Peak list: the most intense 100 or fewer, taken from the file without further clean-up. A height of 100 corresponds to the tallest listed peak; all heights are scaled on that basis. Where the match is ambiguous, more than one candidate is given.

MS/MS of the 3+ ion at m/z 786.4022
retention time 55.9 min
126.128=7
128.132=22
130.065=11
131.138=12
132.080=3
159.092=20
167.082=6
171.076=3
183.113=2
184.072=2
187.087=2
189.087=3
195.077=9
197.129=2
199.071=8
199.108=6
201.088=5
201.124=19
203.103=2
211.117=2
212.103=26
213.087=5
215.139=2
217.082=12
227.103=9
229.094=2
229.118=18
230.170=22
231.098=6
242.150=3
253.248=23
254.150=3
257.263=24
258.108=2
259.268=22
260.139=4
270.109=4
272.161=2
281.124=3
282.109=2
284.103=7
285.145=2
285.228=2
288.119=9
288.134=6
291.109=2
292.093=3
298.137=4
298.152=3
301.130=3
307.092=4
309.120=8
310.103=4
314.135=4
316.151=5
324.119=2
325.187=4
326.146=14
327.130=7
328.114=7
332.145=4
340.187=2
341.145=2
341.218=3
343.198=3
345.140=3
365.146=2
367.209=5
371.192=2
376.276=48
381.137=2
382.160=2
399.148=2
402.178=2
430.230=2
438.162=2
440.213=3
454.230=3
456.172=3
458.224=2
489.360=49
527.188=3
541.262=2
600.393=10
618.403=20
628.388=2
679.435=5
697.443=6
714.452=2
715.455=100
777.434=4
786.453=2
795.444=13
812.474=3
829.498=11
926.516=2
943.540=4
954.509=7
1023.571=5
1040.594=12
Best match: VESEAGLTETWNPNNPELK[TMT6plex]
Posterior probability: 0.99
Mods: a TMT 6/10/11-plex tag on K19
Formula: C100[13C]4H162N25[15N]O36
Theoretical neutral mass: 2356.1750 Da
Explained intensity: 71%
Cleavages seen: 9 of 18
Neutral mass: 2356.185 Da
Residues the ladder does not order: V1-E2, E4-N12
Peak labels: 126.128 (tag reporter), 128.132 (tag reporter), 131.138 (tag reporter), 159.092 (immonium W), 189.087 (internal ES-CO), 197.129 (internal LT-H2O), 199.071 (internal ES-H2O), 199.108 (internal PE-CO), 201.088 (internal EA), 201.124 (a2), 203.103 (internal TE-CO), 212.103 (internal NP), 213.087 (internal TE-H2O), 215.139 (internal LT), 217.082 (internal ES), 227.103 (internal PE), 229.094 (internal NN), 229.118 (b2), 230.170 (cleaved tag), 231.098 (internal TE), 242.150 (internal AGL), 254.150 (internal GLT-H2O), 258.108 (internal EAG), 260.139 (internal TW-CO), 270.109 (internal SEA-H2O), 272.161 (internal GLT), 288.119 (internal SEA), 288.134 (internal TW), 298.137 (b3-H2O), 301.130 (internal WN), 314.135 (internal TET-H2O), 316.151 (b3), 326.146 (internal NPN), 332.145 (internal TET), 340.187 (internal PEL), 341.145 (internal NPE), 343.198 (internal AGLT), 345.140 (internal SEAG), 371.192 (internal EAGL), 376.276 (y1), 402.178 (internal TWN), 454.230 (internal NPEL), 489.360 (y2), 600.393 (y3-H2O), 618.403 (y3), 697.443 (y4-H2O), 715.455 (y4), 812.474 (y5-NH3), 829.498 (y5), 926.516 (y6-NH3), 943.540 (y6), 1023.571 (y7-NH3), 1040.594 (y7)

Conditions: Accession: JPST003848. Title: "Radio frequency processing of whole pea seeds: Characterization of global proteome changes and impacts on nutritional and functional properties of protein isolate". This one is from Lathyrus oleraceus subsp. oleraceus. The sample: material: seed protein isolate. Peptides were generated by digestion with trypsin. Run on Q Exactive.